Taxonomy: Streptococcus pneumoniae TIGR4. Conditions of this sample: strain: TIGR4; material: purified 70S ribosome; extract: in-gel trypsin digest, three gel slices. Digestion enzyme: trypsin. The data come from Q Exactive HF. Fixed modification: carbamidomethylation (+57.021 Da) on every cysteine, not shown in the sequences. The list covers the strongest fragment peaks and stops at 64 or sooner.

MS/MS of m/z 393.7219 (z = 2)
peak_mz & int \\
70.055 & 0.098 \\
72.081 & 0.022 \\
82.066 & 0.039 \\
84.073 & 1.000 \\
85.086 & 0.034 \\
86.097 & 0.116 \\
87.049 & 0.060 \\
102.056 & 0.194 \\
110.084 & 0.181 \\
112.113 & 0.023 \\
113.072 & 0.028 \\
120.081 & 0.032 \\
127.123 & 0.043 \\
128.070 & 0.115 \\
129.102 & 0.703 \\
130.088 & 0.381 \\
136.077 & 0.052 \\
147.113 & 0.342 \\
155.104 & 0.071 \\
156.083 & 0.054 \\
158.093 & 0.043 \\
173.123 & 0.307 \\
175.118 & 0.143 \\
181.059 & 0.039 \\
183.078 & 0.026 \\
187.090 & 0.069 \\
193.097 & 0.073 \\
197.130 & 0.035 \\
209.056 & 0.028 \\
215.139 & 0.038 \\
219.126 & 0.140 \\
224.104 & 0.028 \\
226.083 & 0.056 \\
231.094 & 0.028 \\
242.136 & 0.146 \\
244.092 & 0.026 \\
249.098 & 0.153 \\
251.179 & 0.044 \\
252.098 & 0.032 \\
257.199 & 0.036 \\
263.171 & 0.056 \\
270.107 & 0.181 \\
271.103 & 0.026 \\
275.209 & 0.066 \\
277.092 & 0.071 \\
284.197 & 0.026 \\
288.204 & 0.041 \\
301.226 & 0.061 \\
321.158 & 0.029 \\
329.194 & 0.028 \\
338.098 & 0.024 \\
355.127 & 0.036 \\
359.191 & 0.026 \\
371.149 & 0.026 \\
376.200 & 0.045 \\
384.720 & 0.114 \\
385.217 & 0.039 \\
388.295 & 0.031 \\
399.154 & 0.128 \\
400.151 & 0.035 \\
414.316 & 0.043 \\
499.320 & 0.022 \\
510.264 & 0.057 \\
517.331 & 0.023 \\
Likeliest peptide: (pyro)-QTGELKK
Probability correct: 0.95
Molecular formula: C34H59N9O12; Monoisotopic mass: 785.4283 Da; Precursor error: +1.2 ppm; Intensity explained: 38%; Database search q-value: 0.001; Protein: Replication protein (repB, A0A4J1XYY7); Protein positions: 47-53; Precursor neutral mass: 785.429 Da; Order taken from the database: Q1-G3
Peak assignments: {"y1": 147.113, "y2": 275.209, "y3": 388.295, "y4": 517.331, "b3": 270.107, "b4": 399.154, "y1-18": 129.102, "y1-17": 130.088, "y2-18": 257.199, "y4-18": 499.320, "y6-18^2+": 329.194, "b3-18": 252.098, "precursor-18^2+": 384.720, "immonium L/I": 86.097, "immonium E": 102.056}